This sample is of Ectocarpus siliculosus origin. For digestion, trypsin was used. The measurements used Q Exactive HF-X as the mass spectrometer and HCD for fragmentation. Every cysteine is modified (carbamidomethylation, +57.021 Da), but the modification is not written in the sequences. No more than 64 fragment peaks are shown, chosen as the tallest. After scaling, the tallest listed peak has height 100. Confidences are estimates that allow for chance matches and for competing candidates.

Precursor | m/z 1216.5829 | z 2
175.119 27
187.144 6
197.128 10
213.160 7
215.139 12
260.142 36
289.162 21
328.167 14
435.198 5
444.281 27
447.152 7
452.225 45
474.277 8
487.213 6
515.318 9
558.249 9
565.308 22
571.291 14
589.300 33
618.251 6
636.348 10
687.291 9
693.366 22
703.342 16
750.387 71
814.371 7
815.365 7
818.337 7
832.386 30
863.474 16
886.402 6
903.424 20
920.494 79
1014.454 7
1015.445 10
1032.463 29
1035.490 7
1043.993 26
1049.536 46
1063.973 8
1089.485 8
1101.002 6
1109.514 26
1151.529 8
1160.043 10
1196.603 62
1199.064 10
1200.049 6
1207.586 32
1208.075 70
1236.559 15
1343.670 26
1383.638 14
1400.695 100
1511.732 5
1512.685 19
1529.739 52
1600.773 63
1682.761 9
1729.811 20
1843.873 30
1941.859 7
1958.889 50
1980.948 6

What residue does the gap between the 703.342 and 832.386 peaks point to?
The difference is 129.044, which corresponds to glutamate (E), residue mass 129.043.

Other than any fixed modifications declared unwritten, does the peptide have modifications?
Modifications to report: none.

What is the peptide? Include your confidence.
  LTMKDNEAEGFFEGLGGAIYNR, almost certain, 99%

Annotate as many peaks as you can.
m/z 175.12: y1
m/z 289.16: y2
m/z 452.23: y3
m/z 565.31: y4
m/z 636.35: y5
m/z 693.37: y6
m/z 750.39: y7
m/z 863.47: y8
m/z 920.49: y9
m/z 1049.54: y10
m/z 1196.60: y11
m/z 1343.67: y12
m/z 1400.70: y13
m/z 1529.74: y14
m/z 1600.77: y15
m/z 1729.81: y16
m/z 1843.87: y17
m/z 1958.89: y18
m/z 1043.99: y19²⁺
m/z 1109.51: y20²⁺
m/z 1160.04: y21²⁺
m/z 215.14: b2
m/z 474.28: b4
m/z 589.30: b5
m/z 703.34: b6
m/z 832.39: b7
m/z 903.42: b8
m/z 1032.46: b9
m/z 1089.49: b10
m/z 1236.56: b11
m/z 1682.76: b15
m/z 1980.95: b19
m/z 435.20: y3-NH3
m/z 1511.73: y14-H2O
m/z 1941.86: y18-NH3
m/z 1035.49: y19-NH3²⁺
m/z 1101.00: y20-NH3²⁺
m/z 1151.53: y21-NH3²⁺
m/z 197.13: b2-H2O
m/z 328.17: b3-H2O
m/z 571.29: b5-H2O
m/z 814.37: b7-H2O
m/z 815.37: b7-NH3
m/z 886.40: b8-NH3
m/z 1014.45: b9-H2O
m/z 1015.45: b9-NH3
m/z 187.14: a2
m/z 1207.59: precursor-H2O²⁺
m/z 1208.08: precursor-NH3²⁺
m/z 260.14: int MK
m/z 487.21: int KDNE

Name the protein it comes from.
Asn/thr-rich large protein family protein (Esi_0024_0055, D8LJ44), residues 204 to 225.

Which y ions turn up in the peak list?
y1, y2, y3, y4, y5, y6, y7, y8, y9, y10, y11, y12, y13, y14, y15, y16, y17, y18, y19, y20 and y21.